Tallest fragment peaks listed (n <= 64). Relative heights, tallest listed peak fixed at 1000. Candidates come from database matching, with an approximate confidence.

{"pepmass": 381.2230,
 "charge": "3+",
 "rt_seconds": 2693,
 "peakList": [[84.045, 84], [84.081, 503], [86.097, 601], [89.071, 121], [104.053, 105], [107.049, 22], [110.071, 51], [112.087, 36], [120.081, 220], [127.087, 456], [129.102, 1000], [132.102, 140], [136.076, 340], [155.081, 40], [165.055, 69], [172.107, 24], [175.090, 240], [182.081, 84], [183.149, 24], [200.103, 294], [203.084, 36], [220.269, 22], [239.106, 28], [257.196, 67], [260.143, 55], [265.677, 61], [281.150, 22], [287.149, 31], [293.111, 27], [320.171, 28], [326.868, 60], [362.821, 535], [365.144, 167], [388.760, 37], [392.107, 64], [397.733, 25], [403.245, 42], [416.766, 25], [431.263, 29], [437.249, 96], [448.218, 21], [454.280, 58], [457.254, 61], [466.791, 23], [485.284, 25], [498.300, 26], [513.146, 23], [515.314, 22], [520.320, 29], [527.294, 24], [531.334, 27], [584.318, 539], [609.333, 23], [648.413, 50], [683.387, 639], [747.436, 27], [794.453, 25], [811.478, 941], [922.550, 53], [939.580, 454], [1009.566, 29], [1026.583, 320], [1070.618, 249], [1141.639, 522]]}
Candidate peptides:
1. AMKKVFRVY (confident, 99%)
Modifications: none | Elemental formula: C54H88N14O11S | Precursor error: -0.5 ppm | Intensity explained: 48% | Bonds covered: 8 of 8 | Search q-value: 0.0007 | Neutral mass: 1140.647 Da | Order taken from the database: none
Peak assignments:
| m/z | ion |
|---|---|
| 84.081 | imm(K-NH3) |
| 104.053 | imm(M) |
| 112.087 | imm(R-NH3) |
| 120.081 | imm(F) |
| 136.076 | imm(Y) |
| 175.090 | a2 |
| 182.081 | y1 |
| 203.084 | b2 |
| 257.196 | int KK |
| 260.143 | int MK |
| 281.150 | y2 |
| 397.733 | y6-NH3 2+ |
| 403.245 | int VFR |
| 431.263 | b7 2+ |
| 437.249 | y3 |
| 527.294 | y8-NH3 2+ |
| 584.318 | y4 |
| 683.387 | y5 |
| 794.453 | y6-NH3 |
| 811.478 | y6 |
| 922.550 | y7-NH3 |
| 939.580 | y7 |
| 1070.618 | y8 |

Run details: The sample material stems from Homo sapiens. The sample: extract: MHC class I immunoprecipitated peptides. Protease treatment was omitted before the peptides were measured. The instrument in this experiment was orbitrap.